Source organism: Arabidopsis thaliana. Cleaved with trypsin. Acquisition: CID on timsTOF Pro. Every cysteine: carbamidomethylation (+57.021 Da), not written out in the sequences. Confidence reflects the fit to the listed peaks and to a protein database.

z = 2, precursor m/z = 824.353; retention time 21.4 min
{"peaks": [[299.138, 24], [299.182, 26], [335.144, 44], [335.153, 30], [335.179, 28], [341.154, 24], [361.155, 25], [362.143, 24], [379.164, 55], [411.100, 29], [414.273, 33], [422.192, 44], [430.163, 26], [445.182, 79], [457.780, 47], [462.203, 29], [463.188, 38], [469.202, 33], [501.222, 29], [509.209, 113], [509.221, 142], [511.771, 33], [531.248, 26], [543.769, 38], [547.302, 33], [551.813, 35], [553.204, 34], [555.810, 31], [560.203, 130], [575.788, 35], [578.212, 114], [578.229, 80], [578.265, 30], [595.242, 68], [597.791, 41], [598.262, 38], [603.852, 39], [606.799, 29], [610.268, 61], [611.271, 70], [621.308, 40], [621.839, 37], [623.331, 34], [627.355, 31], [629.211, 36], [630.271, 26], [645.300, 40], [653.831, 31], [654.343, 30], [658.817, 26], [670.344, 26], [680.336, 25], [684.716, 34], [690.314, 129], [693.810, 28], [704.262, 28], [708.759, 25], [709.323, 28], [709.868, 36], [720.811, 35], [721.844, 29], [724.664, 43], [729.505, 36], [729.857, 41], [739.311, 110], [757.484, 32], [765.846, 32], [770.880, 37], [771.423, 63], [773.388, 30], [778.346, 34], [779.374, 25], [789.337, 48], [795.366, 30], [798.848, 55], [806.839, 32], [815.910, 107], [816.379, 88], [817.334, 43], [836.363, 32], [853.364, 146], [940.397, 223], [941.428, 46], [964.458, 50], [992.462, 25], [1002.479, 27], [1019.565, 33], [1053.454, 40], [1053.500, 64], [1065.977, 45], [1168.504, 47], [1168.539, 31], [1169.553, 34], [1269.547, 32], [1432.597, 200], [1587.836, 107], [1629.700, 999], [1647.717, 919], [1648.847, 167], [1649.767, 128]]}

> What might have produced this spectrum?
#1 QSYTDLSNETSSCR (confident, 99%)

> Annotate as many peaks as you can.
[(335.153, "y2"), (361.155, "b3-H2O"), (362.143, "b3-NH3"), (379.164, "b3"), (422.192, "y3"), (462.203, "b4-H2O"), (463.188, "b4-NH3"), (509.221, "y4"), (578.212, "b5-NH3"), (595.242, "b5"), (610.268, "y5"), (690.314, "b6-H2O"), (739.311, "y6"), (795.366, "b7"), (853.364, "y7"), (940.397, "y8"), (1168.504, "y10"), (1269.547, "y11"), (1432.597, "y12"), (1647.717, "p")]

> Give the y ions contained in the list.
y2, y3, y4, y5, y6, y7, y8, y10, y11 and y12.

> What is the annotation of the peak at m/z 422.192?
Ion y3 is the peak at m/z 422.192: the last 3 residues (SCR), charge 1+.

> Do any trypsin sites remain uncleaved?
None.